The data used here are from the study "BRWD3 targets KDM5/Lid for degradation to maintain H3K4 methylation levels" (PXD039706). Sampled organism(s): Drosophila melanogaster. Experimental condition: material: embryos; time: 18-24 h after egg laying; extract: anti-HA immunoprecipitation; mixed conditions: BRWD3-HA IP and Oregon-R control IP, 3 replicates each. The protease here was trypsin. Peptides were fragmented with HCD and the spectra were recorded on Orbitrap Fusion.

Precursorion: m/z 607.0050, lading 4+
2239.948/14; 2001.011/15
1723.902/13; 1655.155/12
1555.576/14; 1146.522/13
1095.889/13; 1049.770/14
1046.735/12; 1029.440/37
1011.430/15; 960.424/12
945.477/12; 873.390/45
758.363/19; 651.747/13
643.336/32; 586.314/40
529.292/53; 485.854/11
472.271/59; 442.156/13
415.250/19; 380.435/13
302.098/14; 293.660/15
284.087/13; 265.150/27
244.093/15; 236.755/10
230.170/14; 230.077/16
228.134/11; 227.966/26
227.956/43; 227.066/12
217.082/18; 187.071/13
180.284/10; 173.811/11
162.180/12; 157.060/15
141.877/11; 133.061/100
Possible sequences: {"(+229.16)-AGGGGGGDDSSVQDESLDGEDSAN": 0.90}
Calculated monoisotopic mass: 2424.0000 Da
Precursor mass error: -3.7 ppm
Matched intensity: 59%
Backbone bonds with an ion: 10 of 23
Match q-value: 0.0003
Precursor neutral mass: 2423.991 Da
Explained peaks: 133.061 y_1, 472.271 b_4, 529.292 b_5, 873.390 b_9, 586.314 b_6, 1029.440 b_11-H2O, 643.336 b_7, 758.363 b_8, 415.250 b_3, 217.082 internal-ES, 230.077 internal-GGD, 244.093 internal-QD, 230.170 cleaved tag, 302.098 internal-DGE, 187.071 y_2-NH3, 1146.522 b_12, 284.087 internal-DGE-H2O, 960.424 b_10, 228.134 internal-VQ